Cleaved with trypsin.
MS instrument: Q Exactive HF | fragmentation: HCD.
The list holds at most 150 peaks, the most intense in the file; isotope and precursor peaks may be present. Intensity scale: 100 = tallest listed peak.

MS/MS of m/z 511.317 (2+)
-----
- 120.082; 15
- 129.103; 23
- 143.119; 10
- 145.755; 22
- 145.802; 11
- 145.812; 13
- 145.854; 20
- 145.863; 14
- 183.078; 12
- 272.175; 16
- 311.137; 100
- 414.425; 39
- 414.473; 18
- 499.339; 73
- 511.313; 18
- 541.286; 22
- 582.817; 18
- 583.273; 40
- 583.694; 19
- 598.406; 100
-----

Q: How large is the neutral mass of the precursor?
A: 1020.619 Da, i.e. (m/z − 1.00728) × 2.

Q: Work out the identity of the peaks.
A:
* 272.175 = y2 +PR
* 499.339 = y4 +VK
* 598.406 = y5 +V
* 183.078 = b2 +(pyro)-QA
* 311.137 = b3 +Q
* 511.313 = p++

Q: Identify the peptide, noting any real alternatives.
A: (pyro)-QAQIVVKPR
Conf.: firm
Next best: none

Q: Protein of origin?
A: Coiled-coil domain-containing protein 43 (CCDC43, Q96MW1), residues 110 to 118.

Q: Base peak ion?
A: The peak at m/z 311.137 comes from b3, that is, the first 3 residues (QAQ), charge 1+.

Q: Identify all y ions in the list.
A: y2, y4 and y5.

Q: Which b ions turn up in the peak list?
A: b2 and b3.